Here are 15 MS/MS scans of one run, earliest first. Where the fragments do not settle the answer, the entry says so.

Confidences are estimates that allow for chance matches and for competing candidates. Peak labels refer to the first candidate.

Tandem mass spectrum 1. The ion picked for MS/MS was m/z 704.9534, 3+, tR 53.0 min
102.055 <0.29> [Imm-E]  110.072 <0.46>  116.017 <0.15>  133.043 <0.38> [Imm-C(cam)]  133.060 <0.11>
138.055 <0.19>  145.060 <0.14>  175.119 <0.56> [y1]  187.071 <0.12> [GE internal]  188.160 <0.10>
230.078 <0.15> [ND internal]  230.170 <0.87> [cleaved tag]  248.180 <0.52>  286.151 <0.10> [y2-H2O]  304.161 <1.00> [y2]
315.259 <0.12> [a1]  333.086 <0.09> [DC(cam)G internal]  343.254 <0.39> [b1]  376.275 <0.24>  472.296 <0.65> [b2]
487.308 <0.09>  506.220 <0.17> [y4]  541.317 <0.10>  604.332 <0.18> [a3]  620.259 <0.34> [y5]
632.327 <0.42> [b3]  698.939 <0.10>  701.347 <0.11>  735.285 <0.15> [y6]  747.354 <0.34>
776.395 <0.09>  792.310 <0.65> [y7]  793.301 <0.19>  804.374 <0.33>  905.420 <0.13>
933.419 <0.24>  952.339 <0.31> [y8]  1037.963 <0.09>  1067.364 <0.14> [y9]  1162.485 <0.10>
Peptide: (tmt)-LEC(cam)NGENDC(cam)GDNSDER
Assignment confidence: confident
Lower-ranked matches: none
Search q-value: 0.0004
Protein's organism: Bos taurus
Neutral mass: 2111.838 Da

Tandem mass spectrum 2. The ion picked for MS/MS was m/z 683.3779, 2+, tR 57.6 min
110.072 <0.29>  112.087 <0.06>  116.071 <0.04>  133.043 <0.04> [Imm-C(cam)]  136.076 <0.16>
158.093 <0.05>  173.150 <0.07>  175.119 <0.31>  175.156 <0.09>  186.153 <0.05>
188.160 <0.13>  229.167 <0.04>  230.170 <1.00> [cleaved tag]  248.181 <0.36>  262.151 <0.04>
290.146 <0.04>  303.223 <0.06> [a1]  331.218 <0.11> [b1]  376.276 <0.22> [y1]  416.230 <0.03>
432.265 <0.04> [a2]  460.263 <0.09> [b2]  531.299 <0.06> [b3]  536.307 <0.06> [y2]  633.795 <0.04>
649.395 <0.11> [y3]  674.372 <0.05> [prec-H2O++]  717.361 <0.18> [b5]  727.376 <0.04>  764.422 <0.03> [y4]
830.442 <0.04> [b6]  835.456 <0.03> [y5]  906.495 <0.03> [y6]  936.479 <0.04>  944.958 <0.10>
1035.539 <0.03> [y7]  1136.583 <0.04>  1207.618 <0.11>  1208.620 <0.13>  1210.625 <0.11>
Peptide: (tmt)-TEAADLC(cam)K(tmt)
Assignment confidence: confident
Lower-ranked matches: none
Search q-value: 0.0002
Protein's organism: Bos taurus
Neutral mass: 1364.741 Da

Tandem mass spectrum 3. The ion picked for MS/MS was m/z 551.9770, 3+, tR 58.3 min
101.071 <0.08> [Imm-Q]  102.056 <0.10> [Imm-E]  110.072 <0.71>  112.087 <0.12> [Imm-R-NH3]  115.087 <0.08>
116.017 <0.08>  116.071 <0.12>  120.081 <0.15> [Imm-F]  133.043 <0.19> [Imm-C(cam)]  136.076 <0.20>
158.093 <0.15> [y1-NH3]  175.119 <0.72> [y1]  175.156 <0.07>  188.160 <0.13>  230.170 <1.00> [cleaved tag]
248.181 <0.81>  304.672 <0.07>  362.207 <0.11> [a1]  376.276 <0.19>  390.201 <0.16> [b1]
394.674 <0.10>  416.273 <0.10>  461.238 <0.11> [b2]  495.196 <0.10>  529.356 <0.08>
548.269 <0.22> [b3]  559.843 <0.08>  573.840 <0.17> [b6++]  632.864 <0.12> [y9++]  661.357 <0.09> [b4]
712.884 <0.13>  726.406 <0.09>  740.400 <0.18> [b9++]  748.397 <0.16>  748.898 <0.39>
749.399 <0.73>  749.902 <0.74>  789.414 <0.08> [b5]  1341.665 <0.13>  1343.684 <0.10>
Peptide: (tmt)-C(cam)ASIQK(tmt)FGER
Assignment confidence: tentative
Lower-ranked matches: (tmt)-C(cam)ASLQK(tmt)FGER (tentative)
Neutral mass: 1652.909 Da

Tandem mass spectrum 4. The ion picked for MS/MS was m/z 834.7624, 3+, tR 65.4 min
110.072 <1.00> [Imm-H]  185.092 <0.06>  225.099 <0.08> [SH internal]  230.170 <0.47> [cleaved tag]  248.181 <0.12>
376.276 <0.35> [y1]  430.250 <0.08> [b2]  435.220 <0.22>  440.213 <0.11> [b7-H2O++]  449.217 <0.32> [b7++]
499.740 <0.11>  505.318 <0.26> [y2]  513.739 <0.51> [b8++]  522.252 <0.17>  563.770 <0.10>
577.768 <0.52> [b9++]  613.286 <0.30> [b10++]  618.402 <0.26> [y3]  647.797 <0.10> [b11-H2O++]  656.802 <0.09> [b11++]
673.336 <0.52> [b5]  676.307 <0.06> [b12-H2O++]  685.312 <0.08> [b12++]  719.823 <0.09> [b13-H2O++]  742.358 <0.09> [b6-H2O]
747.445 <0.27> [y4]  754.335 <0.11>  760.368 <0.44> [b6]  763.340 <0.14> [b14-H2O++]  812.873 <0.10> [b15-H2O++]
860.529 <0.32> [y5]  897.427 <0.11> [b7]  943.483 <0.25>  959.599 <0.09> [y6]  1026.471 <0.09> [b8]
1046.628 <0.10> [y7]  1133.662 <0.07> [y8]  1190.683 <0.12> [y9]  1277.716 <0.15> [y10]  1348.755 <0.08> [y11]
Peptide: (tmt)-AEAGDSHEQASGSSVLELEK(tmt)
Assignment confidence: confident
Lower-ranked matches: none
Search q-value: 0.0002
Neutral mass: 2501.265 Da

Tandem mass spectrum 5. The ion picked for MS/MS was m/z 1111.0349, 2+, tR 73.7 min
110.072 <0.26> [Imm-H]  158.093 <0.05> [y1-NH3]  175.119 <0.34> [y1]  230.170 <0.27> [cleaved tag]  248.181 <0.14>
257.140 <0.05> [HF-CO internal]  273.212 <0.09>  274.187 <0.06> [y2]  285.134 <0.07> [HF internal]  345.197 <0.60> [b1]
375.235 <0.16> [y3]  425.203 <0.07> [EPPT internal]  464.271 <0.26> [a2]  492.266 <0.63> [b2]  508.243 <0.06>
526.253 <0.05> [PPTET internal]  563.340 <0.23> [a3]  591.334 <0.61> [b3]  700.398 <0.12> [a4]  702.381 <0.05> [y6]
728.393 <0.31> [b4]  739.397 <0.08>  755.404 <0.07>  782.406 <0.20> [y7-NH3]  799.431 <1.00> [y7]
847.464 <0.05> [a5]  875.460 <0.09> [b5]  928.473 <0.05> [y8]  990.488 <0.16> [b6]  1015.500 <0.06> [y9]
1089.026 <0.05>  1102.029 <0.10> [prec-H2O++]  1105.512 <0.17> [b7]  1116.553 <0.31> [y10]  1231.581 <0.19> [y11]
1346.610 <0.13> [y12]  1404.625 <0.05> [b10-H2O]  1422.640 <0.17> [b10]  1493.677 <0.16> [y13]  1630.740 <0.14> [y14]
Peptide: (tmt)-DFVHFDDTSEPPTETVR
Assignment confidence: confident
Lower-ranked matches: none
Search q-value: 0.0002
Protein's organism: Bos taurus
Neutral mass: 2220.055 Da

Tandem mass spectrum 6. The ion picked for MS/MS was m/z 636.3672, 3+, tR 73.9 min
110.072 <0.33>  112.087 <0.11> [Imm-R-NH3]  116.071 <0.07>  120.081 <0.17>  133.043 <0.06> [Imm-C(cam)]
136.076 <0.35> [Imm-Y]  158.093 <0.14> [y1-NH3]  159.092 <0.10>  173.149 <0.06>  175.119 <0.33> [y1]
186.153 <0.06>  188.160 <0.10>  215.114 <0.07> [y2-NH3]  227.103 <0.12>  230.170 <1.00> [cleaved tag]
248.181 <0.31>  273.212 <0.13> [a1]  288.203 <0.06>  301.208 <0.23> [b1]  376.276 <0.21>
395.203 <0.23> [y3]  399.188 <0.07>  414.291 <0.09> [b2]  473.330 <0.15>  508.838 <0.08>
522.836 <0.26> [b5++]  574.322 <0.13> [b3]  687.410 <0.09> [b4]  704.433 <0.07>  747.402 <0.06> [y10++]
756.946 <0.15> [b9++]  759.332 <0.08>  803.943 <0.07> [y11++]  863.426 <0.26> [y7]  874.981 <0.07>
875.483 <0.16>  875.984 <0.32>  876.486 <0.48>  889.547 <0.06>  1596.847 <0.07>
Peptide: (tmt)-ALC(cam)LK(tmt)PEIEYGR
Assignment confidence: confident
Lower-ranked matches: none
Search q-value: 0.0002
Neutral mass: 1906.080 Da

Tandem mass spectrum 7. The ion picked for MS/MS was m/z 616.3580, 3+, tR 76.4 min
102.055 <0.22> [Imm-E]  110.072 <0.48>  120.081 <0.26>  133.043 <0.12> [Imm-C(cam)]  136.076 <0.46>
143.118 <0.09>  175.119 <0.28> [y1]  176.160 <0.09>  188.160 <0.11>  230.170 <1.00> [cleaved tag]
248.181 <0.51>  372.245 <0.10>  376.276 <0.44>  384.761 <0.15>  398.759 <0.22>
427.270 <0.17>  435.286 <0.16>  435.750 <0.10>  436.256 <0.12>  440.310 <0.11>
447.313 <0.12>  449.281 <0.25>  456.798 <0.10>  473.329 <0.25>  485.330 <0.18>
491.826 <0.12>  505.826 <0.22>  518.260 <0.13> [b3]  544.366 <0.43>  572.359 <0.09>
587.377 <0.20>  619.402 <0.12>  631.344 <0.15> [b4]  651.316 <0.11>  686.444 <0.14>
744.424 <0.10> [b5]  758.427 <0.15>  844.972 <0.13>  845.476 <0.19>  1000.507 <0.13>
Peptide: (tmt)-GAC(cam)LLPK(tmt)IETMR
Assignment confidence: fairly confident
Lower-ranked matches: none
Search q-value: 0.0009
Protein's organism: Bos taurus
Neutral mass: 1846.052 Da

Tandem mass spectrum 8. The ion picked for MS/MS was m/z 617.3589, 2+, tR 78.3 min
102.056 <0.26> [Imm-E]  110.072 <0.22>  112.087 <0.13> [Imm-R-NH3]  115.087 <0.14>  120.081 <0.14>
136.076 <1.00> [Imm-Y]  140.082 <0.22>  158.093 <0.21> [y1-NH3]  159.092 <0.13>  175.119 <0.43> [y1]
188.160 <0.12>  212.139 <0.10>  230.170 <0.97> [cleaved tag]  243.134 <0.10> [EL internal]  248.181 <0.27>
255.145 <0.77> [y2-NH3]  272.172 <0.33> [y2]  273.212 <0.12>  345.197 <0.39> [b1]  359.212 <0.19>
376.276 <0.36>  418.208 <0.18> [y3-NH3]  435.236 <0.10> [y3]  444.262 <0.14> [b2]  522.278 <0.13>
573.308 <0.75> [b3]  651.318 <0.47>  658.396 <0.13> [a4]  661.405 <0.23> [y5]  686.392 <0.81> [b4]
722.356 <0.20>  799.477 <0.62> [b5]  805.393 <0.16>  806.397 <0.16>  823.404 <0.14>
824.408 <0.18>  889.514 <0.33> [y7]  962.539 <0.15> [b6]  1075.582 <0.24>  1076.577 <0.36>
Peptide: (tmt)-DVELLYPR
Assignment confidence: confident
Lower-ranked matches: none
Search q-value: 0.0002
Protein's organism: Bos taurus
Neutral mass: 1232.703 Da

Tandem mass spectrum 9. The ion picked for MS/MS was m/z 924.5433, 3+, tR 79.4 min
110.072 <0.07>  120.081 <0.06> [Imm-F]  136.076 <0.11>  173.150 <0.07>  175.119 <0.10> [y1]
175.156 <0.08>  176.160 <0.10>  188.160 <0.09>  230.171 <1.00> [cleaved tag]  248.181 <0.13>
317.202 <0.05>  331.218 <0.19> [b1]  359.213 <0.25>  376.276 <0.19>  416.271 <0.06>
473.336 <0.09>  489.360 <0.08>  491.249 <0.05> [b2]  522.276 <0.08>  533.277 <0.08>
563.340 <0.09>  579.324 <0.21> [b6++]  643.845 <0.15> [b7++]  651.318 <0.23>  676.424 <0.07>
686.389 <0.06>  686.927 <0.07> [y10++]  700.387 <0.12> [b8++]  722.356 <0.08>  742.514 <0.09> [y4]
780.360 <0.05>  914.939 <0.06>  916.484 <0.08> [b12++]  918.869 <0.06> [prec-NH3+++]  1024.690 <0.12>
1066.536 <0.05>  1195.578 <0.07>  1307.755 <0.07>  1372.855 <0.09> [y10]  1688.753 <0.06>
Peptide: (tmt)-TC(cam)PK(tmt)PDELPFSTVVPLK(tmt)R
Assignment confidence: fairly confident
Lower-ranked matches: none
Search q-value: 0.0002
Protein's organism: Bos taurus
Neutral mass: 2770.608 Da

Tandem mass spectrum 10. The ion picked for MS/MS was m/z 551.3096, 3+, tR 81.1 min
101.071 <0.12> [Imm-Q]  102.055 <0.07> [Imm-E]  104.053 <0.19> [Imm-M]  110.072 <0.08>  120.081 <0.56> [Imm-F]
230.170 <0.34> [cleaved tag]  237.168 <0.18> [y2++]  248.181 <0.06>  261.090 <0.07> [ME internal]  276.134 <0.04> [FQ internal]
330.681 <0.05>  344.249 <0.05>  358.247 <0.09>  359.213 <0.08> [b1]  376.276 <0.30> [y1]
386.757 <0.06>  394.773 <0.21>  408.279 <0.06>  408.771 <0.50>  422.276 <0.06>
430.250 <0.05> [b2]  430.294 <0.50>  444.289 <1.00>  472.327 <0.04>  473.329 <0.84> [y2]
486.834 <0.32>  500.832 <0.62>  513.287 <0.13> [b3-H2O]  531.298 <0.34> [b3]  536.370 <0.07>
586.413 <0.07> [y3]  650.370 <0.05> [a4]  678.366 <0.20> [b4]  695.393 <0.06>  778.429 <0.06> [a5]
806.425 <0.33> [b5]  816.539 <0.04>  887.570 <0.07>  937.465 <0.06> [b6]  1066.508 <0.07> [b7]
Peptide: (tmt)-EATFQMELPK(tmt)
Assignment confidence: confident
Lower-ranked matches: none
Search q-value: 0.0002
Protein's organism: Bos taurus
Neutral mass: 1650.907 Da

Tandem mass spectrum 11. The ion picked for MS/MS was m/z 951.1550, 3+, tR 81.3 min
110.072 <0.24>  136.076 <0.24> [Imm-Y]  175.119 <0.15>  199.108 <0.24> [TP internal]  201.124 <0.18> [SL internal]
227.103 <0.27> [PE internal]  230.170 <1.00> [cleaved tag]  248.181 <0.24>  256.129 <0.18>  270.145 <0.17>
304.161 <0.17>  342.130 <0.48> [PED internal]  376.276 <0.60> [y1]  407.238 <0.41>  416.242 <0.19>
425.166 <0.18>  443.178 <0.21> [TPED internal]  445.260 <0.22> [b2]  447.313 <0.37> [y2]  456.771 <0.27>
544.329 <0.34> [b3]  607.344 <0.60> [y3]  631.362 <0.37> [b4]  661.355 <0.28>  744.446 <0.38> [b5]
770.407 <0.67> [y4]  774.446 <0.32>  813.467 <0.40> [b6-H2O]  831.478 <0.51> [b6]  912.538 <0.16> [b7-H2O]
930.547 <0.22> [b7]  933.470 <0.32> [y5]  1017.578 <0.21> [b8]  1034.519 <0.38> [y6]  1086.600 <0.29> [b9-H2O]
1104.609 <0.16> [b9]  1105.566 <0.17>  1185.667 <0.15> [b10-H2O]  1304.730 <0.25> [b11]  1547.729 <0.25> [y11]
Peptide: (tmt)-SQVSLSVSSVTPEDTATYYC(cam)AK(tmt)
Assignment confidence: confident
Lower-ranked matches: none
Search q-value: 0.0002
Neutral mass: 2850.443 Da

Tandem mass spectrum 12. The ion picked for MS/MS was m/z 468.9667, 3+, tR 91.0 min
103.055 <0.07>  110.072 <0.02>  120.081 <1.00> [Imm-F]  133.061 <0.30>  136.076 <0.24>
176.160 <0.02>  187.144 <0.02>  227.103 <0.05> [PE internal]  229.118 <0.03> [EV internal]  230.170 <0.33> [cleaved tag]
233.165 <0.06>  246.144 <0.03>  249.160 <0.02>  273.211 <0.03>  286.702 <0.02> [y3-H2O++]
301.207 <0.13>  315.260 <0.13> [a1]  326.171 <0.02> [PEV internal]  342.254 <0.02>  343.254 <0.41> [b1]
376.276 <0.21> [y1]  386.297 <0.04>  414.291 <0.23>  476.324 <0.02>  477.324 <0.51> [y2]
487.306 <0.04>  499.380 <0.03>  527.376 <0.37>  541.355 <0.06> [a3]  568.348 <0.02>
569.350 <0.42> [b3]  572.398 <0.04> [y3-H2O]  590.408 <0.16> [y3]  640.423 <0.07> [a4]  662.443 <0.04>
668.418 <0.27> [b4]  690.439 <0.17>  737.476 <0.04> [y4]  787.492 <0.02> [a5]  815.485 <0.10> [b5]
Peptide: (tmt)-IPEVFLTK(tmt)
Assignment confidence: confident
Lower-ranked matches: none
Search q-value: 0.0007
Neutral mass: 1403.878 Da

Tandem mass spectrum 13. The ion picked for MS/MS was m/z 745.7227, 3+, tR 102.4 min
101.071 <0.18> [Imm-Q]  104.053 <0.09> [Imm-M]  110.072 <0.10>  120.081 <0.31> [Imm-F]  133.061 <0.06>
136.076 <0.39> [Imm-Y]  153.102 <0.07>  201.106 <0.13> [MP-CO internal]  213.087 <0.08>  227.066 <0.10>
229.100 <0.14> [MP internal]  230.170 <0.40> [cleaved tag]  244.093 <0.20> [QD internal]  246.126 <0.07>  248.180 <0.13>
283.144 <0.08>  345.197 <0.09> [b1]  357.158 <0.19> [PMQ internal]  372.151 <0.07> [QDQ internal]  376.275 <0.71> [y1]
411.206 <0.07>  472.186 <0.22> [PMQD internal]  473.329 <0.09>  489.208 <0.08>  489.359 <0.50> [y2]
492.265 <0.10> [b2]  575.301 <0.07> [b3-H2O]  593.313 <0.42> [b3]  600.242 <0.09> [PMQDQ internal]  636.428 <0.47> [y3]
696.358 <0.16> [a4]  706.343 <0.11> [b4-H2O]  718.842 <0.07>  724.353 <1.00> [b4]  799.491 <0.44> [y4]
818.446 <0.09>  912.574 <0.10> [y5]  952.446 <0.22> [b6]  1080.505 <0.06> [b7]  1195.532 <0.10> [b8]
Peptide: (tmt)-DFTMPMQDQLYFIK(tmt)
Assignment confidence: confident
Lower-ranked matches: none
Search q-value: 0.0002
Protein's organism: Bos taurus
Neutral mass: 2234.146 Da

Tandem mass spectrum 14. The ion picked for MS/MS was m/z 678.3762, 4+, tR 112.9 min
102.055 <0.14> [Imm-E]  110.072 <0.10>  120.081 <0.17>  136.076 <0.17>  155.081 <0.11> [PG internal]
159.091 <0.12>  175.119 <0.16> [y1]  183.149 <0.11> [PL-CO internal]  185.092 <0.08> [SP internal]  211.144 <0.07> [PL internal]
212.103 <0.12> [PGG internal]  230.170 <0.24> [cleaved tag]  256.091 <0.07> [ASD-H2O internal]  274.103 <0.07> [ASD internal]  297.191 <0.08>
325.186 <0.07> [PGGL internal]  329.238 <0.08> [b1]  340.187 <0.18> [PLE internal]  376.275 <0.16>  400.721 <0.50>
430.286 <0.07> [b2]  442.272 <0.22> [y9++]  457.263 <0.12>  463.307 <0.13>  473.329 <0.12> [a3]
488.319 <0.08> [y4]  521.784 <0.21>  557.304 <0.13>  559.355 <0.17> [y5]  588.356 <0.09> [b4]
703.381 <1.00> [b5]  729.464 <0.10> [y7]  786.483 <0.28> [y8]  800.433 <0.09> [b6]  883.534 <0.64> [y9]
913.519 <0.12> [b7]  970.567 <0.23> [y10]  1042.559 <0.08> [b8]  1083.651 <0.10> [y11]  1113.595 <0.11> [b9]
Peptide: (tmt)-VTASDPLEALGSEGALSPGGLASLLR
Assignment confidence: confident
Lower-ranked matches: none
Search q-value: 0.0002
Neutral mass: 2709.476 Da

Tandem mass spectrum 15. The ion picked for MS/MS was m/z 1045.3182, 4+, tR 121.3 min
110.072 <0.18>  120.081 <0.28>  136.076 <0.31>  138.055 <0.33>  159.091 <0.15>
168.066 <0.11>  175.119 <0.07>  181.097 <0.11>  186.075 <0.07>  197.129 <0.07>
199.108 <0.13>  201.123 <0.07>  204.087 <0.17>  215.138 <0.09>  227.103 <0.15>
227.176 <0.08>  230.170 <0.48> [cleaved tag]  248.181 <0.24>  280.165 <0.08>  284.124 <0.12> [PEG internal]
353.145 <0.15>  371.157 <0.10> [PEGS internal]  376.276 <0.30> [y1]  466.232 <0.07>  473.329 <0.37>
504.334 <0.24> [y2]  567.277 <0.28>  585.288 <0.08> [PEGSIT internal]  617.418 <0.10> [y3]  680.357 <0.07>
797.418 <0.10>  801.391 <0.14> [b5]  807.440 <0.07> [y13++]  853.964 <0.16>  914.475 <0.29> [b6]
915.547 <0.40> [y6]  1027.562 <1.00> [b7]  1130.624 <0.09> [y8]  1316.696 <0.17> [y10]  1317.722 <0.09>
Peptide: (tmt)-ANQEELLPEGSITLIILLTDGDPTVGETNPSNIQK(tmt)
Assignment confidence: fairly confident
Lower-ranked matches: none
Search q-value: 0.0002
Protein's organism: Bos taurus
Neutral mass: 4177.244 Da

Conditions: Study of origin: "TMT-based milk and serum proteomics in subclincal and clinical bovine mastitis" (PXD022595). Sample origin: Bos taurus. Sample details: material: serum. Protease for the digest: trypsin. Acquisition was done on Q Exactive.